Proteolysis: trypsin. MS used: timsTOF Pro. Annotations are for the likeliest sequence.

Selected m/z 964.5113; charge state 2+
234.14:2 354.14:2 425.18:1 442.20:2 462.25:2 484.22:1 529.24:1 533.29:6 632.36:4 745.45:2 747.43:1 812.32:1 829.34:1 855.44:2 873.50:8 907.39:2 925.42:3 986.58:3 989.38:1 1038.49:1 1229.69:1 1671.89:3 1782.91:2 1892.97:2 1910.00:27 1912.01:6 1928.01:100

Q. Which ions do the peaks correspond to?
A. 1928.01 p | 873.50 y8 | 533.29 y5 | 632.36 y6 | 986.58 y9 | 1671.89 y17 | 462.25 y4 | 442.20 b5 | 745.45 y7 | 354.14 b4-NH3 | 1782.91 y18-NH3 | 829.34 b9 | 812.32 b9-NH3 | 425.18 b5-NH3 | 529.24 b6 | 1038.49 b11-NH3

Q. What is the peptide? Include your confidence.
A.
1. QQGGASGNELLQLVAEVSK (prob. 99%)

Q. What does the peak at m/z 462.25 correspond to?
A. m/z 462.25 represents y4, namely the last 4 residues (EVSK), charge 1+.